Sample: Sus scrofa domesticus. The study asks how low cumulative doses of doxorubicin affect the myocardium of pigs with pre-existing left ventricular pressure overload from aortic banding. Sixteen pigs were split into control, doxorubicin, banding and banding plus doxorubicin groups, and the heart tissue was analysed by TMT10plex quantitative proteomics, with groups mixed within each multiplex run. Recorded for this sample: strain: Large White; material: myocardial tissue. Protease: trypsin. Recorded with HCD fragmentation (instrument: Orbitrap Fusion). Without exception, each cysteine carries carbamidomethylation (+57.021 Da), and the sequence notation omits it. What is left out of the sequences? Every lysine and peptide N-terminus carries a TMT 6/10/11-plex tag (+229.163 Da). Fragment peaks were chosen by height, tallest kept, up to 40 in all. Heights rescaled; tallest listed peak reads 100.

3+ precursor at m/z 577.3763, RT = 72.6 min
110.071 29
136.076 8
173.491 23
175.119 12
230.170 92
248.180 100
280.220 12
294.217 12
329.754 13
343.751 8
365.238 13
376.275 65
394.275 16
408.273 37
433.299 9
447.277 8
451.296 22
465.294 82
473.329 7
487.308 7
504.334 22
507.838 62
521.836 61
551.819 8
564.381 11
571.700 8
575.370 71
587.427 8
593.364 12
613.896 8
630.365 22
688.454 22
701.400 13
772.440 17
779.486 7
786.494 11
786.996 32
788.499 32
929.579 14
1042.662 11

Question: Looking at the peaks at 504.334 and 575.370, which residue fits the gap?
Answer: It works out to 71.036, which fits alanine (A) (residue mass 71.037).

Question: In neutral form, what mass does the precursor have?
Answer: Neutral mass = 3 × (m/z − 1.00728) = 1729.107 Da.

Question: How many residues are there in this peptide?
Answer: Number of residues: 9.

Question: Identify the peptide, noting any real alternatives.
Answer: KVENLIAQK, 99%

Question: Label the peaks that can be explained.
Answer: 230.170 cleaved tag | 294.217 b1++ | 343.751 b2++ | 376.275 y1 | 408.273 b3++ | 465.294 b4++ | 487.308 y2-NH3 | 504.334 y2 | 521.836 b5++ | 571.700 parent-NH3+++ | 575.370 y3 | 587.427 b1 | 613.896 b7++ | 688.454 y4 | 929.579 b4 | 1042.662 b5

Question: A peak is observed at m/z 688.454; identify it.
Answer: The ion y4 gives the peak at m/z 688.454; it corresponds to the last 4 residues (IAQK), charge 1+.

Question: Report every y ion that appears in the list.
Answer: y1, y2, y3 and y4.